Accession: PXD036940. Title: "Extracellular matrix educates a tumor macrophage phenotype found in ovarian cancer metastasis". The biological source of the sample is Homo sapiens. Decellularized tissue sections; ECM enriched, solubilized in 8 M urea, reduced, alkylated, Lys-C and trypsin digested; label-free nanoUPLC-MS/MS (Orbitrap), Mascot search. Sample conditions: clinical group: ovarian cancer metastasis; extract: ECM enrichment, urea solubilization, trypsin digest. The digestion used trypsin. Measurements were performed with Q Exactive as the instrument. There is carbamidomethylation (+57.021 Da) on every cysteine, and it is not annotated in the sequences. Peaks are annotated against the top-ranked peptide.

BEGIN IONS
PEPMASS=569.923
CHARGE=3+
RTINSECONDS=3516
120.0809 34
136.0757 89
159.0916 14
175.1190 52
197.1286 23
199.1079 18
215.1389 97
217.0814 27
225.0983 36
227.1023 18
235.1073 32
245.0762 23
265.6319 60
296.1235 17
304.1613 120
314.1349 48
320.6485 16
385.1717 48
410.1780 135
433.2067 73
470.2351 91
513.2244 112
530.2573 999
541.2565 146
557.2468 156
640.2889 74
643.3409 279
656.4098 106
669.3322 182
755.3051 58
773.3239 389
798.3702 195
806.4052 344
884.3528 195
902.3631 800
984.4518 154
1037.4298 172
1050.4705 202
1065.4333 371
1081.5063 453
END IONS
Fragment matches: y1 175.1190, y2 304.1613, y3 433.2067, y4 530.2573, y4²⁺ 265.6319, y5 643.3409, y6 806.4052, y8 1050.4705, b2 225.0983, b4 410.1780, b5 557.2468, b7 773.3239, b8 902.3631, b9 1065.4333, b6-H2O 640.2889, b6-H2O²⁺ 320.6485, b7-H2O 755.3051, b8-H2O 884.3528, a9 1037.4298, int. PE-CO 199.1079, int. TD 217.0814, int. PE 227.1023, int. DE 245.0762, F immonium 120.0809, Y immonium 136.0757
Peptide: HSGQFTDEYLPEQ(deam)R
Confidence: very strong, 99%
PTMs: deamidation on Q13
Calculated monoisotopic mass: 1706.7536 Da
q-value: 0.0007
Neutral mass: 1706.747 Da
Order taken from the database: H1-S2, G3-Q4